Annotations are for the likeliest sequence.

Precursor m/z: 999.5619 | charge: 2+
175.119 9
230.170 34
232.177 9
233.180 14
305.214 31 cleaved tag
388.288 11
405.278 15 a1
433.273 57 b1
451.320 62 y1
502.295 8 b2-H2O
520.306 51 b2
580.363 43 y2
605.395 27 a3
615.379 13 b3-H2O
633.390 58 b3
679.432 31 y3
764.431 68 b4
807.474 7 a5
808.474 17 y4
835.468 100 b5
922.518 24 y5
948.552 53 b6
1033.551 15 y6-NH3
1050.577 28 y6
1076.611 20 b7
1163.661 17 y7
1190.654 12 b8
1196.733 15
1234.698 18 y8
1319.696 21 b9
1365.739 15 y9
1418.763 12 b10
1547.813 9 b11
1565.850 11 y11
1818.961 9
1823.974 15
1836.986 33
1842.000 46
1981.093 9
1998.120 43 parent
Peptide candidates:
#1 [+304.2071]-QSIMAIQNEVEK[+304.2071] (99%)
Calculated monoisotopic mass: 1997.1113 Da | Precursor mass error: -1.0 ppm | Cleavages seen: 11 of 11 | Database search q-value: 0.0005 | Protein's organism: Homo sapiens

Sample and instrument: In terms of species, the sample is from Homo sapiens. The protease used was trypsin. The instrument used was Q Exactive HF-X. Charge deconvolution was applied to those fragments whose charge was readable.